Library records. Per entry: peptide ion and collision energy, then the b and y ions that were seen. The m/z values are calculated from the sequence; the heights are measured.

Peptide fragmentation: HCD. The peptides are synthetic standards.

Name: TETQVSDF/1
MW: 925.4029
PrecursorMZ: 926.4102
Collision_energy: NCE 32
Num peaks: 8
166.09 4 y1
231.10 100 b2
281.11 12 y2
332.15 23 b3
460.20 45 b4
467.21 6 y4
559.27 27 b5
696.32 5 y6

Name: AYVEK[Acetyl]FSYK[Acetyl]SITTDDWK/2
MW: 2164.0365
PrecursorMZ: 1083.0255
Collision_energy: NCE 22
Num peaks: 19
235.11 13 b2
333.19 15 y2
334.18 14 b3
633.32 53 b5
664.29 38 y5
765.34 100 y6
780.39 69 b6
851.92 15 y13++
867.42 22 b7
878.43 16 y7
916.44 20 y14++
965.46 98 y8
965.98 38 y15++
1135.56 60 y9
1200.59 53 b9
1298.63 42 y10
1385.66 76 y11
1532.73 83 y12
1702.83 14 y13

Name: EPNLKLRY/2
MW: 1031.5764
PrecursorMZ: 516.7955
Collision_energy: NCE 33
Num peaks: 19
182.08 91 y1
227.10 28 b2
290.18 3 y4++
338.18 33 y2
341.15 3 b3
346.73 6 y5++
348.21 6 b6++
403.75 37 y6++
426.26 98 b7++
451.27 78 y3
452.27 72 y7++
454.23 16 b4
579.36 100 y4
582.32 19 b5
692.45 43 y5
695.41 63 b6
806.49 46 y6
851.51 16 b7
903.54 4 y7

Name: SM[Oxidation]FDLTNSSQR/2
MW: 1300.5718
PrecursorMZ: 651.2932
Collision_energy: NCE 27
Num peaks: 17
175.12 7 y1
235.07 100 b2
303.18 4 y2
382.14 14 b3
390.21 10 y3
477.24 17 y4
497.17 26 b4
534.26 4 y9++
591.28 34 y5
607.78 6 y10++
610.25 10 b5
692.33 70 y6
711.30 4 b6
805.42 36 y7
912.38 1 b8
920.44 46 y8
1067.51 98 y9

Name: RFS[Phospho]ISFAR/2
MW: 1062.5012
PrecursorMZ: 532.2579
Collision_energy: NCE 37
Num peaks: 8
175.12 100 y1
246.16 10 y2
304.18 22 b2
393.22 11 y3
480.26 26 y4
593.34 37 y5
671.29 2 b5
760.34 2 y6

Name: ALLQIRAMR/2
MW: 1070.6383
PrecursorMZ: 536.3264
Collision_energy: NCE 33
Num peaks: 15
175.12 100 y1
185.13 67 b2
298.21 17 b3
323.69 7 y5++
377.20 19 y3
387.72 9 y6++
426.27 11 b4
444.27 23 y7++
500.81 8 y8++
533.30 7 y4
646.38 7 y5
695.46 6 b6
766.49 7 b7
774.44 9 y6
897.53 33 b8

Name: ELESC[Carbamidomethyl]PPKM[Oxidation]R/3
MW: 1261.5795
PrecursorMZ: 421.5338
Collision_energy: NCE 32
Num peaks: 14
175.12 7 y1
243.13 5 b2
274.15 9 y4++
322.15 4 y2
322.68 100 y5++
402.70 20 y6++
446.21 19 y7++
450.25 3 y3
510.73 19 y8++
547.30 29 y4
567.28 1 y9++
644.35 71 y5
804.39 3 y6
891.42 1 y7

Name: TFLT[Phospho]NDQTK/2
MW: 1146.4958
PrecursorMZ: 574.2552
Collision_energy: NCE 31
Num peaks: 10
147.11 31 y1
248.16 14 y2
249.12 100 b2
362.21 8 b3
376.22 12 y3
491.25 15 y4
523.73 12 y8++
605.29 47 y5
786.30 12 y6
899.39 26 y7

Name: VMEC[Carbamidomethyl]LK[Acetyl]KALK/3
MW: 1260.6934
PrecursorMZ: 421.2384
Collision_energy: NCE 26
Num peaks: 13
147.11 8 y1
231.12 5 b2
260.20 3 y2
331.23 4 y3
371.76 1 y6++
451.78 18 y7++
459.33 5 y4
516.30 44 y8++
581.82 100 y9++
629.43 8 y5
742.52 7 y6
902.55 8 y7
1031.59 2 y8

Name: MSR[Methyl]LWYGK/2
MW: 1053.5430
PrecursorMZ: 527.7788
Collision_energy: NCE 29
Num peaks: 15
147.11 38 y1
204.13 83 y2
219.08 2 b2
344.68 3 b5++
367.20 36 y3
389.20 9 b3
454.73 7 b7++
462.26 10 y7++
502.28 11 b4
553.28 9 y4
666.36 7 y5
688.36 67 b5
851.42 100 b6
908.44 89 b7
923.51 13 y7

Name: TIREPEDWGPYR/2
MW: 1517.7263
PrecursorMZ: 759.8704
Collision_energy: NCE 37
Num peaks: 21
175.12 22 y1
215.14 11 b2
338.18 1 y2
371.24 16 b3
435.24 4 y3
492.26 10 y4
500.28 11 b4
510.23 1 y8++
542.76 2 b9++
652.80 3 y10++
678.34 100 y5
709.35 2 y11++
726.38 9 b6
793.36 8 y6
841.41 64 b7
922.41 2 y7
1019.46 33 y8
1027.48 4 b8
1084.51 15 b9
1148.50 11 y9
1344.62 1 b11

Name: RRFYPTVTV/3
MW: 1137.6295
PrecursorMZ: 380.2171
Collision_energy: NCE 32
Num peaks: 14
118.09 55 y1
157.11 3 b2++
219.13 28 y2
230.64 2 b3++
312.17 29 b4++
313.21 3 b2
360.70 19 b5++
411.22 100 b6++
460.28 5 b3
460.76 19 b7++
511.28 3 b8++
623.34 5 b4
821.44 7 b6
920.51 2 b7